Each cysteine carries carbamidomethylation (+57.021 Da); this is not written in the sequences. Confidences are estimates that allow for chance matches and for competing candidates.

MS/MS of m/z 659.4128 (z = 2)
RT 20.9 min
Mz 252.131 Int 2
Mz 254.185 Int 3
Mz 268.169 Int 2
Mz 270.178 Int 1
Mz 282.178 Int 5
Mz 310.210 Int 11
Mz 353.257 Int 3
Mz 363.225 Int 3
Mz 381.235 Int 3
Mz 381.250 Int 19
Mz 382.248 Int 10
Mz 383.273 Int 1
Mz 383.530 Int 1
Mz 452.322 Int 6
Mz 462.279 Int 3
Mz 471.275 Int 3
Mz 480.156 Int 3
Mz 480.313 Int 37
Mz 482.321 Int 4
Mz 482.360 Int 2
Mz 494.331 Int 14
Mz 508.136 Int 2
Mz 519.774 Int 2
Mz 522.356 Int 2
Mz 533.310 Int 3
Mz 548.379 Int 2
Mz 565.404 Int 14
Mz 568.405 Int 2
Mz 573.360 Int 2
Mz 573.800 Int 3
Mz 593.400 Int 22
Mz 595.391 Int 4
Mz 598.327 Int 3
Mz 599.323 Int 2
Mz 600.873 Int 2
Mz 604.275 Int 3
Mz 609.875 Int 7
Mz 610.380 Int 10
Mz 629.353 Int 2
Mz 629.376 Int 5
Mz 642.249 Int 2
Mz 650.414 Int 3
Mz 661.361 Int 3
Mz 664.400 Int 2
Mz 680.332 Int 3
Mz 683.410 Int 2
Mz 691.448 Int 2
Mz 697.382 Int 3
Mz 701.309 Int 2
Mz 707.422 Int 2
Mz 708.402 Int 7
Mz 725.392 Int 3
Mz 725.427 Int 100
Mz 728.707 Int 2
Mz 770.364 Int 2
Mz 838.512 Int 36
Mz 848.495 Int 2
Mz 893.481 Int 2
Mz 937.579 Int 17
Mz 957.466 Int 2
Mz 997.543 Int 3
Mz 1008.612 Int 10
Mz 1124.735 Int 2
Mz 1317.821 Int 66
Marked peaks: {"PLA internal": 282.178, "b3": 310.210, "y7(2+)": 363.225, "b4": 381.250, "a5": 452.322, "b5": 480.313, "PLAVI internal": 494.331, "a6": 565.404, "b6": 593.400, "y12-18(2+)": 600.873, "y12(2+)": 609.875, "y12(2+) iso1": 610.380, "parent-18(2+)": 650.414, "y7-18": 707.422, "y7-17": 708.402, "y7": 725.427, "y8": 838.512, "y9": 937.579, "y10": 1008.612, "parent": 1317.821}
Best match: VPLAVIPPATLAR
Confidence: probable, 90%
Precursor error: -5.3 ppm | Share of listed intensity explained: 78% | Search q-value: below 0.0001 | From protein: DUF2851 family protein (Amuc_1121, B2UR62) | Location: 141-153 | Taxon: Akkermansia muciniphila | Neutral mass: 1316.811 Da | Order not fixed by the main ion series: P2-L3, P7-R13

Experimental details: The sample analysed here came from Akkermansia muciniphila ATCC BAA-835. Conditions of this sample: strain: ATCC BAA-835; treatment: monoculture; medium: BHI base medium; material: cell pellet; time: 24 h. Enzyme used for proteolysis: trypsin. The spectra were recorded on timsTOF Pro.